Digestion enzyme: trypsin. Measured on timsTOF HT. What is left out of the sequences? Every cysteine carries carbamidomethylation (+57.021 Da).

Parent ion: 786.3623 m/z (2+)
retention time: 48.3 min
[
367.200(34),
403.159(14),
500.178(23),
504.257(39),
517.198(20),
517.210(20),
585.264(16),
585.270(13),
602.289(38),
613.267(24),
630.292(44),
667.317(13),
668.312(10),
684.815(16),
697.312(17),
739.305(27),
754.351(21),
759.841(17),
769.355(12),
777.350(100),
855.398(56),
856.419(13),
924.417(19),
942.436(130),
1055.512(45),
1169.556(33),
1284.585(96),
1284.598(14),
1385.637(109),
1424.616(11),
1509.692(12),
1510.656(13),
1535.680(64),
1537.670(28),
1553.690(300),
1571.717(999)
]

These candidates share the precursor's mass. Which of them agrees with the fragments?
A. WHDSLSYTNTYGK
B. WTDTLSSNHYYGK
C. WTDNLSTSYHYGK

Candidate C, WTDNLSTSYHYGK. b and y ion matches: 2 for A, 6 for B and 13 for C.

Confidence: high
Annotated peaks: 367.200 (y_3), 403.159 (b_3), 500.178 (b_4-NH3), 504.257 (y_4), 517.210 (b_4), 602.289 (a_5), 613.267 (b_5-NH3), 630.292 (b_5), 667.317 (y_5), 684.815 (y_12-NH3(2+)), 754.351 (y_6), 777.350 (parent-H2O(2+)), 855.398 (y_7), 924.417 (y_8-H2O), 942.436 (y_8), 1055.512 (y_9), 1169.556 (y_10), 1284.585 (y_11), 1385.637 (y_12), 1571.717 (parent)